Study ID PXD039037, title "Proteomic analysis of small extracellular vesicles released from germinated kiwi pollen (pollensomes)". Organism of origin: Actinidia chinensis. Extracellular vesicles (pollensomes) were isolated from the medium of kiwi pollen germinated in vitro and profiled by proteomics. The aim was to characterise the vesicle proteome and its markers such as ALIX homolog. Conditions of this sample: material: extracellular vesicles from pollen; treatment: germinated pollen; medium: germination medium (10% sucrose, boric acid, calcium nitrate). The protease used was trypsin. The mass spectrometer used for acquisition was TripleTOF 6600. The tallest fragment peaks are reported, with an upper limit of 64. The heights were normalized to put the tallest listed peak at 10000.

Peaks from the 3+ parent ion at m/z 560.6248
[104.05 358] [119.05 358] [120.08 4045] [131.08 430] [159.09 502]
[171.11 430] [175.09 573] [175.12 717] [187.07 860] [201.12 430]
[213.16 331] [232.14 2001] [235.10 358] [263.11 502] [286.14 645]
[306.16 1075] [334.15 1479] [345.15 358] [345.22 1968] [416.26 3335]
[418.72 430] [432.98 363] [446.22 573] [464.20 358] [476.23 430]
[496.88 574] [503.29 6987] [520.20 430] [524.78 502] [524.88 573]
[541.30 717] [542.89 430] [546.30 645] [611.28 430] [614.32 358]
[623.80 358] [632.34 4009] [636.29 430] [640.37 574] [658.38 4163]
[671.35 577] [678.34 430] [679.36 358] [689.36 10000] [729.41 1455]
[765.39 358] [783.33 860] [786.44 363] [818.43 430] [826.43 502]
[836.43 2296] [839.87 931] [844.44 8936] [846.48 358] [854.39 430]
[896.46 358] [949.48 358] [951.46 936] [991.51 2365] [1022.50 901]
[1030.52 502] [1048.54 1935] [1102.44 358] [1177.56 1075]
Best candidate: KTDTLVADFGESAIGR
Match confidence: 50%
Lower-ranked matches: KTDTIVADFGESAIGR - 50%
Measured neutral mass: 1678.853 Da
Ion assignments, assuming the first:
[104.05 358](unassigned) [119.05 358](unassigned) [120.08 4045](immonium F) [131.08 430](unassigned) [159.09 502](unassigned)
[171.11 430](int VA) [175.09 573](unassigned) [175.12 717](y1) [187.07 860](int AD) [201.12 430](unassigned)
[213.16 331](int LV) [232.14 2001](y2) [235.10 358](unassigned) [263.11 502](unassigned) [286.14 645](int VAD)
[306.16 1075](unassigned) [334.15 1479](unassigned) [345.15 358](unassigned) [345.22 1968](y3) [416.26 3335](y4)
[418.72 430](y8 2+) [432.98 363](unassigned) [446.22 573](b4) [464.20 358](unassigned) [476.23 430](y9 2+)
[496.88 574](unassigned) [503.29 6987](y5) [520.20 430](unassigned) [524.78 502](unassigned) [524.88 573](unassigned)
[541.30 717](b5-H2O) [542.89 430](unassigned) [546.30 645](unassigned) [611.28 430](unassigned) [614.32 358](y6-H2O)
[623.80 358](b12-H2O 2+) [632.34 4009](y6) [636.29 430](unassigned) [640.37 574](b6-H2O) [658.38 4163](b6)
[671.35 577](y7-H2O) [678.34 430](unassigned) [679.36 358](unassigned) [689.36 10000](y7) [729.41 1455](b7)
[765.39 358](unassigned) [783.33 860](unassigned) [786.44 363](unassigned) [818.43 430](y8-H2O) [826.43 502](b8-H2O)
[836.43 2296](y8) [839.87 931](unassigned) [844.44 8936](b8) [846.48 358](unassigned) [854.39 430](unassigned)
[896.46 358](unassigned) [949.48 358](unassigned) [951.46 936](y9) [991.51 2365](b9) [1022.50 901](y10)
[1030.52 502](b10-H2O) [1048.54 1935](b10) [1102.44 358](unassigned) [1177.56 1075](b11)